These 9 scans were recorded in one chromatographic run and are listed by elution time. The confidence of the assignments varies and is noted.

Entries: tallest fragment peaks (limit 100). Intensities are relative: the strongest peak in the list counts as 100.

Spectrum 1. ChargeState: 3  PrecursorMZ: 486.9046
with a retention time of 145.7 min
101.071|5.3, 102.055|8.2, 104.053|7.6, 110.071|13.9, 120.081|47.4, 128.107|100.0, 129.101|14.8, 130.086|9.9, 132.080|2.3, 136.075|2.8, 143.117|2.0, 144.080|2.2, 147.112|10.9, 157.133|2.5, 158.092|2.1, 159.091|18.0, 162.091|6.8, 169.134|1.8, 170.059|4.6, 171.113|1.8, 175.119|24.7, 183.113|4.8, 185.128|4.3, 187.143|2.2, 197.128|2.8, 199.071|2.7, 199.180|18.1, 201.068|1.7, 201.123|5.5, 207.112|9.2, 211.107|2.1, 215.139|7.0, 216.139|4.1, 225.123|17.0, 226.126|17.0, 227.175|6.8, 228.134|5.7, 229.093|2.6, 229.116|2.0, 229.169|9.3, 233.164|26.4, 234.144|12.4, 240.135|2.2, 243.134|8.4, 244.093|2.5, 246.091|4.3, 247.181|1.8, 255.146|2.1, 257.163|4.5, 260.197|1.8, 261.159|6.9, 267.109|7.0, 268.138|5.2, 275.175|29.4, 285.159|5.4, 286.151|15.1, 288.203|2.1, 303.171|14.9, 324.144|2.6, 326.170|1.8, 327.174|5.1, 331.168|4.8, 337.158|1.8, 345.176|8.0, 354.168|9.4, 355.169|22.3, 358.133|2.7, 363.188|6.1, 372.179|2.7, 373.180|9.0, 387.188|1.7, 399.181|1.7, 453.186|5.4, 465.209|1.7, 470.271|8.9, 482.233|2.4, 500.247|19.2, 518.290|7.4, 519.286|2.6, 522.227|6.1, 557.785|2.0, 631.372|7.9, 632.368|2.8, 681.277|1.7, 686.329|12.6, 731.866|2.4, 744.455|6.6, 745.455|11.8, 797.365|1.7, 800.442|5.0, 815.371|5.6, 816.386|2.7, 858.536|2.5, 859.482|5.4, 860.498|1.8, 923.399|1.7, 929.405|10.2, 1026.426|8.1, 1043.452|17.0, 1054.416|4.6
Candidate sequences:
* [Acetyl]-IFINNEWHESK (confidence 99%)
Molecular formula: C67H95N17O20
Bond coverage: 9 of 10
Observed mass: 1457.692 Da
Residues whose order the peaks leave open: I1-F2
Interpreted peaks: 102.055 [E immonium] | 110.071 [H immonium] | 120.081 [F immonium] | 128.107 [a1] | 129.101 [y1-H2O] | 130.086 [y1-NH3] | 147.112 [y1] | 159.091 [W immonium] | 228.134 [internal-IN] | 229.093 [internal-NN] | 233.164 [internal-FI-CO] | 234.144 [y2] | 244.093 [internal-NE] | 261.159 [internal-FI] | 267.109 [internal-HE] | 275.175 [a2] | 285.159 [b2-H2O] | 303.171 [b2] | 324.144 [internal-WH] | 345.176 [y3-H2O] | 358.133 [internal-NNE] | 363.188 [y3] | 399.181 [y6-H2O++] | 453.186 [internal-EWH] | 465.209 [y7++] | 482.233 [y4-H2O] | 500.247 [y4] | 522.227 [y8++] | 686.329 [y5] | 797.365 [y6-H2O] | 815.371 [y6] | 929.405 [y7] | 1026.426 [y8-NH3] | 1043.452 [y8]

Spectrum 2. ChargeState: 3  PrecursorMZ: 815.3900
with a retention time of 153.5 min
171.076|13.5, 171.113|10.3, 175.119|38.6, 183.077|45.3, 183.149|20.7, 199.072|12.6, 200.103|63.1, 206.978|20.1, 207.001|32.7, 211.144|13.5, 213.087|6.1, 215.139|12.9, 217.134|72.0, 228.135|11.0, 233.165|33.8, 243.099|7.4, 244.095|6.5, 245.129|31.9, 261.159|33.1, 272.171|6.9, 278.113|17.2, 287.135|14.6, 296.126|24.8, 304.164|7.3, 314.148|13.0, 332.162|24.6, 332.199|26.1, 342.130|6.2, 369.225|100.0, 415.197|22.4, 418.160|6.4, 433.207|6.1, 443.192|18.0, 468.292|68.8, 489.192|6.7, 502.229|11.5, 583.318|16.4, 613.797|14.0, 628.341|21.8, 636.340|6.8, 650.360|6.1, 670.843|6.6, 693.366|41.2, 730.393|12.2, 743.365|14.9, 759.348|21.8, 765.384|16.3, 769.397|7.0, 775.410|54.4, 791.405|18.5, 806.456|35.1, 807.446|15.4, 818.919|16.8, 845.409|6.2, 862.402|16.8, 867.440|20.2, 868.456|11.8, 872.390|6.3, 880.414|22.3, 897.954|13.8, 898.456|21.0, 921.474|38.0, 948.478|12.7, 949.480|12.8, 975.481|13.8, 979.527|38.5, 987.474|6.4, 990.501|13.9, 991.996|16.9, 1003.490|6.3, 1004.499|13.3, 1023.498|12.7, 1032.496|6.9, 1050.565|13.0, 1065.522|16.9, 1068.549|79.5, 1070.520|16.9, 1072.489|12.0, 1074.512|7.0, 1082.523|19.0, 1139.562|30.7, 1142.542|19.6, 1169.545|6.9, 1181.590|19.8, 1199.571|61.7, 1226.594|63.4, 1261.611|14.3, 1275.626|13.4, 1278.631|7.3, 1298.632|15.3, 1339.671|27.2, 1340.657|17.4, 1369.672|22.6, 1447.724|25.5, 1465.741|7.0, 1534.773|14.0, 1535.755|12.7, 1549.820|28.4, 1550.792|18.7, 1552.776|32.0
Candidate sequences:
* ESPFSTSASPLLSGSQHFDVPPR as its M+1 isotope (confidence 90%)
Molecular formula: C108H163N29O36
Bond coverage: 17 of 22
Observed mass: 2443.148 Da (M+1 peak)
Residues whose order the peaks leave open: E1-P3, S7-A8, P10-L11, S15-Q16
Interpreted peaks: 175.119 [y1] | 199.072 [b2-H2O] | 272.171 [y2] | 296.126 [b3-H2O] | 314.148 [internal-SPF-H2O] | 332.162 [internal-SPF] | 369.225 [y3] | 433.207 [internal-PFST] | 443.192 [b4-H2O] | 468.292 [y4] | 583.318 [y5] | 613.797 [y11++] | 730.393 [y6] | 775.410 [y14++] | 818.919 [y15++] | 867.440 [y7] | 897.954 [y17++] | 898.456 [y17++ isotope] | 948.478 [y18++] | 991.996 [y19++] | 1065.522 [y20++] | 1082.523 [y9] | 1139.562 [y10] | 1199.571 [b12-H2O] | 1226.594 [y11] | 1339.671 [y12] | 1549.820 [y14]

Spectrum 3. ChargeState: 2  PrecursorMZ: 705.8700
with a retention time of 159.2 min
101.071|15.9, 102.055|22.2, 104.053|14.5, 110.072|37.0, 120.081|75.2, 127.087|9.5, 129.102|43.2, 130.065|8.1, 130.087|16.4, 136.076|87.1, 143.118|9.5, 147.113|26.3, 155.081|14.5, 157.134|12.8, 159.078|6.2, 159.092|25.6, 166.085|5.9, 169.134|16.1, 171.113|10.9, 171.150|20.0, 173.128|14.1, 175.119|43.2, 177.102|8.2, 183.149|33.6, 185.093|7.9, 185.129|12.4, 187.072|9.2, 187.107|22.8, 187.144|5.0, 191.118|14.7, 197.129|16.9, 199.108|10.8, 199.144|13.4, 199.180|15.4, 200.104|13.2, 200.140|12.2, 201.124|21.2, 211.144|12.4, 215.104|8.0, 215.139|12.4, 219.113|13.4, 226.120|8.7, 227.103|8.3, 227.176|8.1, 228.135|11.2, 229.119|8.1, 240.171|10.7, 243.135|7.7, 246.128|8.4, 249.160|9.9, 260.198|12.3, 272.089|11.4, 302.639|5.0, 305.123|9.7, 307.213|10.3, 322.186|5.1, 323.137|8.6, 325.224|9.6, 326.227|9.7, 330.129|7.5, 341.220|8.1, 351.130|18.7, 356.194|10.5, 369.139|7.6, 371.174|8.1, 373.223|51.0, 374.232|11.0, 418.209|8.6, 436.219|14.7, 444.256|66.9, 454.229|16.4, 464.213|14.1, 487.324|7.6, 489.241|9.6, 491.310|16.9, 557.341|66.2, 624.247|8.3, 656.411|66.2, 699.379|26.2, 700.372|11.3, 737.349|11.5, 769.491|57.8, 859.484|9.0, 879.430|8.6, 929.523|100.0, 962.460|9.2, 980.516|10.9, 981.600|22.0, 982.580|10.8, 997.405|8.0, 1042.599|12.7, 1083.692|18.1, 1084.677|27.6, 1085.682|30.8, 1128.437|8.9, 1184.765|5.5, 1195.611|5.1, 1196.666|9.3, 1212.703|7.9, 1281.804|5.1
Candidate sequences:
* [Acetyl]-GDGPIC[Carbamidomethyl]LVLAPTR (confidence 99%)
Molecular formula: C61H103N17O19S
Bond coverage: 10 of 12
Observed mass: 1409.725 Da
Residues whose order the peaks leave open: G1-D2, P11-T12
Interpreted peaks: 175.119 [y1] | 187.072 [a2] | 272.089 [b3] | 351.130 [b4-H2O] | 356.194 [y3-NH3] | 369.139 [b4] | 371.174 [internal-PIC[Carbamidomethyl]] | 373.223 [y3] | 444.256 [y4] | 464.213 [b5-H2O] | 557.341 [y5] | 624.247 [b6-H2O] | 656.411 [y6] | 769.491 [y7] | 929.523 [y8] | 1042.599 [y9] | 1196.666 [y11]

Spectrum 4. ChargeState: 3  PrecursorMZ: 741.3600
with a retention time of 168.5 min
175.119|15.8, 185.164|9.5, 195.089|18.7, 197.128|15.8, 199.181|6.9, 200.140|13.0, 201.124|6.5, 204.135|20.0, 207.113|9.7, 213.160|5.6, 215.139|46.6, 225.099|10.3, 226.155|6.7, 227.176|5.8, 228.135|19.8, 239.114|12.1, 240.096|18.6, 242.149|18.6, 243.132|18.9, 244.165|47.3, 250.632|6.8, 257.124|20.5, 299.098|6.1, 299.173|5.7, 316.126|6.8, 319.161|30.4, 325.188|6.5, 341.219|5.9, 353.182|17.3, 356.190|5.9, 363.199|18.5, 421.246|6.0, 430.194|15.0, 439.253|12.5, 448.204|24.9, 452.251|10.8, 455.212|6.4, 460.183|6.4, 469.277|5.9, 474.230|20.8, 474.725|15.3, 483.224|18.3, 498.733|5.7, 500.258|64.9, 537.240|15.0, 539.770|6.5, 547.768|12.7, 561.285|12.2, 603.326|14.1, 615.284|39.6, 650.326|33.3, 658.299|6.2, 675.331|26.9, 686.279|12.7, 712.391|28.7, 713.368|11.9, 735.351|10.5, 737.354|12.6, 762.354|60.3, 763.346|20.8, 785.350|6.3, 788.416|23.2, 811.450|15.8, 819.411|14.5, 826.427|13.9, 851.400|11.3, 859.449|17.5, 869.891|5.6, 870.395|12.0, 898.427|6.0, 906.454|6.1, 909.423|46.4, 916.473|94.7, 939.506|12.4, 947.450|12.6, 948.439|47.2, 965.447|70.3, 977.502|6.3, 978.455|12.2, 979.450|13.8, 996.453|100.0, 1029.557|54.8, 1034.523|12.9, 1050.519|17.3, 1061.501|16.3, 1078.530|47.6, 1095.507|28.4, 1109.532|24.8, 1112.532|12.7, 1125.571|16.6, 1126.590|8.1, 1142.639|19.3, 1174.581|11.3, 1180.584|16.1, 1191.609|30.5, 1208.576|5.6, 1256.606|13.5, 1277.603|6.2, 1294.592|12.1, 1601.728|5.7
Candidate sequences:
* QQILHSEEFLSFFDHSTR as its M+1 isotope (confidence 90%)
Molecular formula: C100H145N27O31
Bond coverage: 12 of 17
Observed mass: 2221.058 Da (M+1 peak)
Residues whose order the peaks leave open: S6-E8, S16-T17
Interpreted peaks: 175.119 [y1] | 239.114 [b2-H2O] | 240.096 [b2-NH3] | 250.632 [y4++] | 257.124 [b2] | 353.182 [b3-NH3] | 363.199 [y3] | 455.212 [y7++] | 474.230 [b8-H2O++] | 474.725 [b8-NH3++] | 498.733 [y8++] | 500.258 [y4] | 547.768 [b9-H2O++] | 603.326 [b5-NH3] | 615.284 [y5] | 735.351 [prec-NH3+++] | 762.354 [y6] | 869.891 [y14++] | 870.395 [y14++ isotope] | 909.423 [y7] | 947.450 [b8-H2O] | 948.439 [b8-NH3] | 996.453 [y8] | 1095.507 [b9-NH3] | 1109.532 [y9] | 1112.532 [b9] | 1256.606 [y10] | 1601.728 [y13]

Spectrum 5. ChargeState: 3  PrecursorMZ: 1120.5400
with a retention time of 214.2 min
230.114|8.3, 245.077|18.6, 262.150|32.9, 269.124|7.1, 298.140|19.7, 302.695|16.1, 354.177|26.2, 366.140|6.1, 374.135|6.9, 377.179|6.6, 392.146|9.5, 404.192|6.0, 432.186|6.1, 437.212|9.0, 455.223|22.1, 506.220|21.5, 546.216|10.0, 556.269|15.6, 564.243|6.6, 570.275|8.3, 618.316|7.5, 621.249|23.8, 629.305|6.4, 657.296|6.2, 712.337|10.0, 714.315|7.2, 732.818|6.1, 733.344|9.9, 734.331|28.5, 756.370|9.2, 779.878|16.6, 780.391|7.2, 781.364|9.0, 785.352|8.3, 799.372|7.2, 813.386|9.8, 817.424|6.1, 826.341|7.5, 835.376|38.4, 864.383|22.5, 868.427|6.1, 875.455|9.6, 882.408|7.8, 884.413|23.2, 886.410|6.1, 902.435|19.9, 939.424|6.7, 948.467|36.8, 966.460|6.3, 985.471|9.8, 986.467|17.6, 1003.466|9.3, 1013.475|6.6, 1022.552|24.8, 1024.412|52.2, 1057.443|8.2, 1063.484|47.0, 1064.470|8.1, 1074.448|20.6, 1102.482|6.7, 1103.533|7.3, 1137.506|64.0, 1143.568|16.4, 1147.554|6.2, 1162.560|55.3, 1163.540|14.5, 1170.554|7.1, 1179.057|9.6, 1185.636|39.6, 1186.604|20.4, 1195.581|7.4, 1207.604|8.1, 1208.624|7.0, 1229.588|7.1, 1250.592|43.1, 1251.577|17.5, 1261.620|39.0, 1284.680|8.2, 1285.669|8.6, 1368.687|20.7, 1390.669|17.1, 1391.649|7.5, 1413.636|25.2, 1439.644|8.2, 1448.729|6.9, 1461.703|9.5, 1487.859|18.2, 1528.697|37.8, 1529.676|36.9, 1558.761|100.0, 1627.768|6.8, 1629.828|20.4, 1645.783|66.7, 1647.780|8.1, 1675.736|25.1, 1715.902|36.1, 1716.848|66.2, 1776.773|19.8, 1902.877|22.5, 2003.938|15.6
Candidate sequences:
* QTQSWTAVTPQQTWASPAEVVDLTLDEDSR (confidence 99%)
Molecular formula: C145H223N39O53
Bond coverage: 20 of 29
Observed mass: 3358.598 Da
Residues whose order the peaks leave open: Q1-T2, Q3-V8, P10-Q12, S29-R30
Interpreted peaks: 230.114 [b2] | 245.077 [internal-DE] | 262.150 [y2] | 298.140 [internal-PAE] | 354.177 [internal-PQQ] | 377.179 [y3] | 455.223 [internal-TPQQ] | 506.220 [y4] | 621.249 [y5] | 712.337 [internal-PQQTWA] | 714.315 [b6-H2O] | 734.331 [y6] | 779.878 [y14++] | 785.352 [b7-H2O] | 835.376 [y7] | 884.413 [b8-H2O] | 902.435 [b8] | 948.467 [y8] | 985.471 [b9-H2O] | 986.467 [b9-NH3] | 1003.466 [b9] | 1063.484 [y9] | 1162.560 [y10] | 1170.554 [y21-NH3++] | 1179.057 [y21++] | 1229.588 [y22++] | 1261.620 [y11] | 1390.669 [y12] | 1461.703 [y13] | 1558.761 [y14] | 1627.768 [y15-H2O] | 1645.783 [y15] | 1716.848 [y16] | 1902.877 [y17] | 2003.938 [y18]

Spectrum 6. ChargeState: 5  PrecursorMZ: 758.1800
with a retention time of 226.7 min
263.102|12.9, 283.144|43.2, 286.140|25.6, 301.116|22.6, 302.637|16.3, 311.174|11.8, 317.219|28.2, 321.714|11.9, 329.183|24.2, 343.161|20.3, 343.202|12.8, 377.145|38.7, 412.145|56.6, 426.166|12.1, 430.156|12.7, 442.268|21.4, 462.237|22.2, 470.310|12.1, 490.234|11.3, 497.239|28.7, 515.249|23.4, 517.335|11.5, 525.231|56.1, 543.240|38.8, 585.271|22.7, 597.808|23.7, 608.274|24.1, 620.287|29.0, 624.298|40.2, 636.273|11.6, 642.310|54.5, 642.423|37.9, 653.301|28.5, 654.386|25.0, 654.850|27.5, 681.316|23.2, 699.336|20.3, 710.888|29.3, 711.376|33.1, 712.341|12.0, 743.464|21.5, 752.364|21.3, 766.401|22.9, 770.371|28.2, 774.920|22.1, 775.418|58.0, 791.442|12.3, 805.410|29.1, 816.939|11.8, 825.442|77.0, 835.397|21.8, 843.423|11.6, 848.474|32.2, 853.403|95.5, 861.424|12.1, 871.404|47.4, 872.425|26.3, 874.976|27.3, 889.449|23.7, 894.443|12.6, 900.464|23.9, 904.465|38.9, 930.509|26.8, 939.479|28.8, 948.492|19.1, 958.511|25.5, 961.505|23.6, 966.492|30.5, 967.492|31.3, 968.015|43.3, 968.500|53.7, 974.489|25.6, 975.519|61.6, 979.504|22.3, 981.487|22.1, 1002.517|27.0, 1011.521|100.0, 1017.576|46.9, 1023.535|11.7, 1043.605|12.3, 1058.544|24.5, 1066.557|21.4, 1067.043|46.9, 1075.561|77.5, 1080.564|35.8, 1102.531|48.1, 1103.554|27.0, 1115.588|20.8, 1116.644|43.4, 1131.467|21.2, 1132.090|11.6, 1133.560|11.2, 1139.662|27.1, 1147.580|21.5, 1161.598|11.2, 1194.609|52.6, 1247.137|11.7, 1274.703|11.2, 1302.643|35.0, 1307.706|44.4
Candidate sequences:
* EGDQIVGATIYFDN[Deamidated]LQSGEVTQLLNTMGHHTVGLK (confidence 65%)
* EGDQIVGATIYFDNLQSGEVTQLLNTMGHHTVGLK as its M+1 isotope (confidence 30%)
The 1 Da shift has two readings: isotope or deamidation.
Observed mass: 3785.864 Da
Interpreted peaks for the first candidate: 263.102 [internal-FD] | 286.140 [internal-GEV] | 301.116 [internal-GDQ] | 311.174 [internal-LQS-H2O] | 317.219 [y3] | 329.183 [internal-LQS] | 412.145 [b4-H2O] | 426.166 [internal-YFD] | 430.156 [b4] | 442.268 [internal-VTQL] | 515.249 [a5] | 517.335 [y5] | 525.231 [b5-H2O] | 543.240 [b5] | 597.808 [y11++] | 624.298 [b6-H2O] | 642.310 [b6] | 654.386 [y6] | 681.316 [b7-H2O] | 699.336 [b7] | 710.888 [y13++] | 752.364 [b8-H2O] | 766.401 [y14-NH3++] | 770.371 [b8] | 774.920 [y14++] | 791.442 [y7] | 816.939 [y15-NH3++] | 825.442 [y15++] | 843.423 [a9] | 848.474 [y8] | 853.403 [b9-H2O] | 871.404 [b9] | 874.976 [y16++] | 930.509 [y17-H2O++] | 961.505 [y9-H2O] | 966.492 [b10-H2O] | 967.492 [b10-NH3] | 968.015 [y18++] | 979.504 [y9] | 1002.517 [y19-H2O++] | 1011.521 [y19++] | 1066.557 [y20-H2O++] | 1067.043 [y20-NH3++] | 1075.561 [y20++] | 1080.564 [y10] | 1132.090 [y21++] | 1147.580 [b11] | 1194.609 [y11] | 1247.137 [y23++] | 1307.706 [y12]

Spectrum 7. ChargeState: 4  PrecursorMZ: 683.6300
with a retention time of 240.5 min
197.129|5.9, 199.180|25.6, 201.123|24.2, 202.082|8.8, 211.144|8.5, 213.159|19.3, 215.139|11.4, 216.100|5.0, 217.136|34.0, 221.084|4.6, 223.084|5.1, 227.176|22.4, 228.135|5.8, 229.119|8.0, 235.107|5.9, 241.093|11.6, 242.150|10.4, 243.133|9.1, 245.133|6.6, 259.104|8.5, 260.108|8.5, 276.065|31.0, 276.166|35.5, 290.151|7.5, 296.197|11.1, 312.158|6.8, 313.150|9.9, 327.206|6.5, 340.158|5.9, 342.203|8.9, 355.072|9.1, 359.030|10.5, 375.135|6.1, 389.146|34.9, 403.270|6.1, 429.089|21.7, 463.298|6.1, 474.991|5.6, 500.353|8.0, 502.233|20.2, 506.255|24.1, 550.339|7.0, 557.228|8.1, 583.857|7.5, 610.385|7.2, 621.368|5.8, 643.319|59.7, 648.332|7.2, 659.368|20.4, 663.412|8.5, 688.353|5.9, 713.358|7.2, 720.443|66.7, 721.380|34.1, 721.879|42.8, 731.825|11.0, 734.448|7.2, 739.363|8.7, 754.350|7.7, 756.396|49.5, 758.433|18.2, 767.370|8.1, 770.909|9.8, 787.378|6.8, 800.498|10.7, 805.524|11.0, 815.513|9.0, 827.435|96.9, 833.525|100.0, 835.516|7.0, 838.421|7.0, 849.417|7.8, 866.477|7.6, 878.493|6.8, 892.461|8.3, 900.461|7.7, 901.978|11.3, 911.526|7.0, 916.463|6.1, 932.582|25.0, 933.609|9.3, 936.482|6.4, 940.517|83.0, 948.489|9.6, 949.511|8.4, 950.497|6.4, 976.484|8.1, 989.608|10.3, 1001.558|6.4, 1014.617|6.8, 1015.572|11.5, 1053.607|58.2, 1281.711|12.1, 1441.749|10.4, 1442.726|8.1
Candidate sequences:
* VLLHSLGLVGNSVC[Carbamidomethyl]DILLALHTETR as its M+1 isotope (confidence 75%)
* VLLHSLGLVGN[Deamidated]SVC[Carbamidomethyl]DILLALHTETR (confidence 15%)
The 1 Da shift has two readings: isotope or deamidation.
Observed mass: 2730.491 Da (M+1 peak)
Interpreted peaks for the first candidate: 199.180 [internal-LL-CO] | 201.123 [internal-SL] | 202.082 [internal-NS] | 213.159 [b2] | 227.176 [internal-LL] | 229.119 [internal-DI] | 241.093 [internal-GNS-H2O] | 259.104 [internal-GNS] | 260.108 [internal-VC[Carbamidomethyl]] | 276.065 [internal-C[Carbamidomethyl]D] | 276.166 [y2] | 342.203 [internal-DIL] | 375.135 [internal-VC[Carbamidomethyl]D] | 389.146 [internal-C[Carbamidomethyl]DI] | 463.298 [b4] | 502.233 [internal-C[Carbamidomethyl]DIL] | 506.255 [y4] | 550.339 [b5] | 583.857 [y10++] | 643.319 [y5] | 663.412 [b6] | 720.443 [b7] | 721.380 [y12++] | 721.879 [y12++ isotope] | 739.363 [y6-NH3] | 756.396 [y6] | 770.909 [y13++] | 805.524 [a8] | 815.513 [b8-H2O] | 827.435 [y7] | 833.525 [b8] | 932.582 [b9] | 940.517 [y8] | 949.511 [y17++] | 989.608 [b10] | 1053.607 [y9] | 1281.711 [y11] | 1441.749 [y12]

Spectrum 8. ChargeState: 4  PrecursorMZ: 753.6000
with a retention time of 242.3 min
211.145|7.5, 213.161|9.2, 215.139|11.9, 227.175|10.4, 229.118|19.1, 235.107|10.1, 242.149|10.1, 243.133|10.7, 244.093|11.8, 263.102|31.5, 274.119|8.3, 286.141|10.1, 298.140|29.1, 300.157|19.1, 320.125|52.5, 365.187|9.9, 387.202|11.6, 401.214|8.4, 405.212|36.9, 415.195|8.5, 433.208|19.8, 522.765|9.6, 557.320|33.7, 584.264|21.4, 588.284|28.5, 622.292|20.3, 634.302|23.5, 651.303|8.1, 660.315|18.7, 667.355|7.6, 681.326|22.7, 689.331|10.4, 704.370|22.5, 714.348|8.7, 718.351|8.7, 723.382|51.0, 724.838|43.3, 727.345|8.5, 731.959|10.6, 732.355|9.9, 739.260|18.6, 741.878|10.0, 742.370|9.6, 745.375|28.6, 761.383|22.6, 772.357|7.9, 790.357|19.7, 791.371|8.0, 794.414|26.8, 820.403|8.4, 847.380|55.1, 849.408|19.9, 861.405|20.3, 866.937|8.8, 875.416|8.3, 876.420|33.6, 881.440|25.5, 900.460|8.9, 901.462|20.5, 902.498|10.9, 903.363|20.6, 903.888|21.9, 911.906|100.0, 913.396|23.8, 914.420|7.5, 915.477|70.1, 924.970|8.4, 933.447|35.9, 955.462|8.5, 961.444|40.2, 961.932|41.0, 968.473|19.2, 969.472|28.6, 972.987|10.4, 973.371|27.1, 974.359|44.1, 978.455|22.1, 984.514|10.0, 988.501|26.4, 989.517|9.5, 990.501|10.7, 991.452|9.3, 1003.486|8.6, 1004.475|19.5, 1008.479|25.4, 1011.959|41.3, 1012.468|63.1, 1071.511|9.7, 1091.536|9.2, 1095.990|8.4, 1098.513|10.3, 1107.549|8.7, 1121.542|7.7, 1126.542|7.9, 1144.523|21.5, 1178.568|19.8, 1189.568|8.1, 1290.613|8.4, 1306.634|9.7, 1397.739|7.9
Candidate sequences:
* FDGILADAGQTVENMSWMLVC[Carbamidomethyl]DRPER as its M+1 isotope (confidence 85%)
* FDGILADAGQ[Deamidated]TVENMSWMLVC[Carbamidomethyl]DRPER (confidence 5%)
The 1 Da shift has two readings: isotope or deamidation.
Molecular formula: C128H200N36O42S3
Bond coverage: 15 of 25
Observed mass: 3010.371 Da (M+1 peak)
Residues whose order the peaks leave open: F1-D2, L5-D7, A8-Q10, L19-D22, P24-R26
Interpreted peaks for the first candidate: 235.107 [a2] | 244.093 [internal-DAG] | 263.102 [b2] | 286.141 [internal-DGI] | 300.157 [internal-LAD] | 320.125 [b3] | 401.214 [y3] | 405.212 [a4] | 415.195 [b4-H2O] | 433.208 [b4] | 522.765 [y8++] | 557.320 [y4] | 588.284 [y9++] | 681.326 [y10++] | 714.348 [b7-H2O] | 724.838 [y11++] | 732.355 [b7] | 790.357 [y12++] | 847.380 [y13++] | 911.906 [y14++] | 914.420 [y7-NH3] | 961.444 [y15++] | 1011.959 [y16++] | 1012.468 [y16++ isotope] | 1071.511 [b11-H2O] | 1095.990 [y18-NH3++]

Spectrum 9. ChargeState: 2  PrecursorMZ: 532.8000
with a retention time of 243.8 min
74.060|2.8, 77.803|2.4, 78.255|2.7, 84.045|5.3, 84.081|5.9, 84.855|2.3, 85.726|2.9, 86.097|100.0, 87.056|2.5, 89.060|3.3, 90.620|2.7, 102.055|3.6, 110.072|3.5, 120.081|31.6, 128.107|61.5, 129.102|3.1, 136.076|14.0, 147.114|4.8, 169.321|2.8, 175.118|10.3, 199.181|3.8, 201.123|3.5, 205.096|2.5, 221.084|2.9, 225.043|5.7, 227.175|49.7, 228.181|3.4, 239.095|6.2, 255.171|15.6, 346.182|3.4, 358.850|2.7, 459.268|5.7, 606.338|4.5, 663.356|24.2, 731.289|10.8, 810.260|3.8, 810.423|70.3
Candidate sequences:
* [Acetyl]-LVFGFLNGR (confidence 99%)
Molecular formula: C51H77N13O12
Bond coverage: 6 of 8
Observed mass: 1063.585 Da
Residues whose order the peaks leave open: L1-V2, N7-G8
Interpreted peaks: 86.097 [L/I immonium] | 87.056 [N immonium] | 120.081 [F immonium] | 128.107 [a1] | 175.118 [y1] | 205.096 [internal-FG] | 227.175 [a2] | 255.171 [b2] | 346.182 [y3] | 459.268 [b4] | 606.338 [b5] | 663.356 [y6] | 810.423 [y7]

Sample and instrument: Sample origin: Homo sapiens. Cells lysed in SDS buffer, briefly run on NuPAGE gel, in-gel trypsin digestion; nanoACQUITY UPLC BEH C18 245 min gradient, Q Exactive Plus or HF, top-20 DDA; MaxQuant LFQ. Cleaved with trypsin. Acquired with HCD fragmentation.